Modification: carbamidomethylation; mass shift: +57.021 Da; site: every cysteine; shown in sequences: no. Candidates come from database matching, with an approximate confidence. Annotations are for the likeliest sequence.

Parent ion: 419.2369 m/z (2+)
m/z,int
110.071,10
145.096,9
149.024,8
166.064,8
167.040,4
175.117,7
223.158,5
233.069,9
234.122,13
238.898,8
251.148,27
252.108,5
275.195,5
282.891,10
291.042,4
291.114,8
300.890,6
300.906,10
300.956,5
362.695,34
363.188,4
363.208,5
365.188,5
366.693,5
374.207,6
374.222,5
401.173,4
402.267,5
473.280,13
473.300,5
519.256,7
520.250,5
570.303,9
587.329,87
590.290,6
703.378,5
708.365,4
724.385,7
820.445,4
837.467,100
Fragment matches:
mz,ion
110.071,Imm-H
175.117,y1
223.158,a2
251.148,b2
252.108,internal HN
362.695,y6 2+
365.188,b3
374.207,y3
473.280,y4
570.303,y5-NH3
587.329,y5
724.385,y6
837.467,precursor
Sequence: IHNVAQR (firm)
Formula: C35H60N14O10
Theoretical neutral mass: 836.4617 Da
Protein's organism: Helicobacter pylori
Precursor neutral mass: 836.459 Da
Order taken from the database: A5-Q6

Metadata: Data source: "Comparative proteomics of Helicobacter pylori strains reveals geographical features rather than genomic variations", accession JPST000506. Experimental condition: organism: Helicobacter pylori. Digested with trypsin.